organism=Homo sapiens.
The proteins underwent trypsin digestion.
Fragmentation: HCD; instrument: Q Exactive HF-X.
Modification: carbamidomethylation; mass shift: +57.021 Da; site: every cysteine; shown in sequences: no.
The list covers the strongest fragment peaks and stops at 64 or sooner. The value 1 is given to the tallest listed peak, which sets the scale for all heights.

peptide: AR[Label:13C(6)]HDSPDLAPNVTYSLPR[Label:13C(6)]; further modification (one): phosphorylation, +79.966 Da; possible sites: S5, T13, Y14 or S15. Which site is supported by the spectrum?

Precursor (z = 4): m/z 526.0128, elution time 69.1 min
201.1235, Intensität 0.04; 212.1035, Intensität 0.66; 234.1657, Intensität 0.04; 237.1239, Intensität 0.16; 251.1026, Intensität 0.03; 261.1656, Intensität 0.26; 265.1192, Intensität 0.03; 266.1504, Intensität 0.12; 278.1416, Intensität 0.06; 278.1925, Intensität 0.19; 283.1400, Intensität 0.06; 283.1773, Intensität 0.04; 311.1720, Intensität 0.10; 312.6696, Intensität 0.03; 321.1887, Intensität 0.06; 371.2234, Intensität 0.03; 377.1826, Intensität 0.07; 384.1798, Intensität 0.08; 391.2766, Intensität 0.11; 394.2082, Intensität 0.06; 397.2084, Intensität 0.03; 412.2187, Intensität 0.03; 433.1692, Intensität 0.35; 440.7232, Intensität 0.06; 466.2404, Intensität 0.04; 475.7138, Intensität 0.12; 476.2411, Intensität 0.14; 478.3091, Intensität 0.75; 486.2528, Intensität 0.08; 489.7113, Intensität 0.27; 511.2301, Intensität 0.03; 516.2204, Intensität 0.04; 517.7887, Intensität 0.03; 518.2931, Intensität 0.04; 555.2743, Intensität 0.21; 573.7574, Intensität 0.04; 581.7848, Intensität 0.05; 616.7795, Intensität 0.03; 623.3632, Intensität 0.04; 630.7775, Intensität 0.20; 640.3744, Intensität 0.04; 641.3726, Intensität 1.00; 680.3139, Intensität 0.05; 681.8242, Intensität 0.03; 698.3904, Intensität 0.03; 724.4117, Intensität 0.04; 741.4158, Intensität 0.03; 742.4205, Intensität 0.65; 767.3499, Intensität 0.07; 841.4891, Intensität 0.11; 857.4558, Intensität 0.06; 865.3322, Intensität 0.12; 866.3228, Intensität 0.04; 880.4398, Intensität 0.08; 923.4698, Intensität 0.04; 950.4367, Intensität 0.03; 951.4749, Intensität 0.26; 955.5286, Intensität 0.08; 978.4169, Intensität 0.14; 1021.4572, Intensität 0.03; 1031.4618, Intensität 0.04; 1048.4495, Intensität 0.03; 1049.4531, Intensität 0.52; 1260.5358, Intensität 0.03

Result: site S5, AR[Label:13C(6)]HDS[Phospho]PDLAPNVTYSLPR[Label:13C(6)]. There is a fit between b7^2 at 433.1692, y6 at 742.4205 and b9 at 1049.4531 and S5, and none between b7^2 at 433.1692, y6 at 742.4205 and b9 at 1049.4531 and T13. For y5 at 641.3726, y6 at 742.4205 and b9 at 1049.4531, S5 gives a match and placement on Y14 gives none. On the basis of y4 at 478.3091, y5 at 641.3726 and y6 at 742.4205, the site that fits is S5, not S15.

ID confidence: 99%
Explained peaks: 278.1925 -> y2 +PR[Label:13C(6)]; 391.2766 -> y3 +L; 478.3091 -> y4 +S; 641.3726 -> y5 +Y; 321.1887 -> y5^2; 742.4205 -> y6 +T; 841.4891 -> y7 +V; 955.5286 -> y8 +N; 234.1657 -> b2 +AR[Label:13C(6)]; 371.2234 -> b3 +H; 486.2528 -> b4 +D; 865.3322 -> b7 +S[Phospho]PD; 433.1692 -> b7^2; 978.4169 -> b8 +L; 489.7113 -> b8^2; 1049.4531 -> b9 +A; 573.7574 -> b10^2 +P; 630.7775 -> b11^2 +N; 680.3139 -> b12^2 +V; 261.1656 -> y2-NH3; 623.3632 -> y5-H2O; 724.4117 -> y6-H2O; 517.7887 -> y9-H2O^2; 555.2743 -> b5-H3PO4; 278.1416 -> b5-H3PO4^2; 767.3499 -> b7-H3PO4; 384.1798 -> b7-H3PO4^2; 880.4398 -> b8-H3PO4; 440.7232 -> b8-H3PO4^2; 951.4749 -> b9-H3PO4; 476.2411 -> b9-H3PO4^2; 516.2204 -> b9-H2O^2; 581.7848 -> b11-H3PO4^2; 1021.4572 -> a9; 201.1235 -> int. VT; 212.1035 -> int. PN; 237.1239 -> int. TY-CO; 251.1026 -> int. YS; 265.1192 -> int. TY; 283.1400 -> int. APN; 311.1720 -> int. PNV; 397.2084 -> int. PDLA; 412.2187 -> int. PNVT; 518.2931 -> y9-H2O^2 13C